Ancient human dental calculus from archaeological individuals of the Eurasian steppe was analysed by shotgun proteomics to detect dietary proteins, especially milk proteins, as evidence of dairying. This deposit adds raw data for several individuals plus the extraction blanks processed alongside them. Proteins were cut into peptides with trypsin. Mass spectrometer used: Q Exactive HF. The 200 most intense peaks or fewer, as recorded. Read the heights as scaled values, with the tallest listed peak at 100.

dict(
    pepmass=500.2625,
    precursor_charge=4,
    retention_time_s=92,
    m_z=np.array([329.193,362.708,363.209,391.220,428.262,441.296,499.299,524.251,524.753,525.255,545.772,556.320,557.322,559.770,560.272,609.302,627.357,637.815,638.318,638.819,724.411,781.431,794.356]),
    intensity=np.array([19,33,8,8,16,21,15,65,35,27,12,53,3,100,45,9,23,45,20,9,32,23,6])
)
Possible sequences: {"HGSRGEP[+15.9949]GPVGAVGPAGAVGPR": "35%"}
Measured neutral mass: 1997.021 Da
Identified fragments: y3 (329.193); y4 (428.262); y6 (556.320); y7 (627.357); y8 (724.411); y8++ (362.708); y9 (781.431); y9++ (391.220); b8 (794.356); b11++ (524.251); b12++ (559.770); b13++ (609.302); b14++ (637.815); y8++ isotope (363.209); b11++ isotope (524.753); b11++ 2nd isotope (525.255); y6 isotope (557.322); b12++ isotope (560.272); b14++ isotope (638.318); b14++ 2nd isotope (638.819)